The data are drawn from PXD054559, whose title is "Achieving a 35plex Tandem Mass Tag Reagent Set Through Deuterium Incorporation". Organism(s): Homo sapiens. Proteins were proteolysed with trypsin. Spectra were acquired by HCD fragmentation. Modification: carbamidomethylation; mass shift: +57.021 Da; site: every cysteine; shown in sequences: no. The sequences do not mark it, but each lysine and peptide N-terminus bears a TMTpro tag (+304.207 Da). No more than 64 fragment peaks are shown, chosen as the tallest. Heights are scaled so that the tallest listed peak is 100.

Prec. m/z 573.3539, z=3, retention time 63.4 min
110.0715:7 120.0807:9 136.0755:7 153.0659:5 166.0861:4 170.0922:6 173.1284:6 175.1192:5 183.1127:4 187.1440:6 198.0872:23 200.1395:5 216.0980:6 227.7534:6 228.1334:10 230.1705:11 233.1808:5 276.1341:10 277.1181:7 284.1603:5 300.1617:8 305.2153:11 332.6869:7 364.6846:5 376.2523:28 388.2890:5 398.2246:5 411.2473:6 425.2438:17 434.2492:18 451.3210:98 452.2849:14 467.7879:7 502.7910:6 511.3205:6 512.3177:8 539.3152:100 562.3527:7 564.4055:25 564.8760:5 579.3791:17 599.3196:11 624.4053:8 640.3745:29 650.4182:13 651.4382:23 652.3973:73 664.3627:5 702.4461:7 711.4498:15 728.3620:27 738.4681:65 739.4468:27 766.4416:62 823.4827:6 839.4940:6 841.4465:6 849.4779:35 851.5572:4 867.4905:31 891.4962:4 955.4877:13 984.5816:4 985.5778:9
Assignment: AYINTISSLK (probable, 90%)
Molecular formula: C66[13C]14H134N14[15N]4O22
Calculated monoisotopic mass: 1717.0271 Da
Error: +7.4 ppm
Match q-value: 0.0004
Protein match: A-kinase anchor protein 9 (AKAP9, Q99996)
Protein positions: 2986-2995
Species: Homo sapiens
Precursor neutral mass: 1717.040 Da
Residues whose order the peaks leave open: none
Fragment matches: 136.0755 = Imm-Y, 198.0872 = NT-H2O internal, 200.1395 = IN-CO internal, 216.0980 = NT internal, 228.1334 = IN internal, 305.2153 = whole tag, 376.2523 = b1, 451.3210 = y1, 511.3205 = a2, 539.3152 = b2, 564.4055 = y2, 624.4053 = a3, 651.4382 = y3, 652.3973 = b3, 738.4681 = y4, 766.4416 = b4, 839.4940 = a5, 849.4779 = b5-H2O, 851.5572 = y5, 867.4905 = b5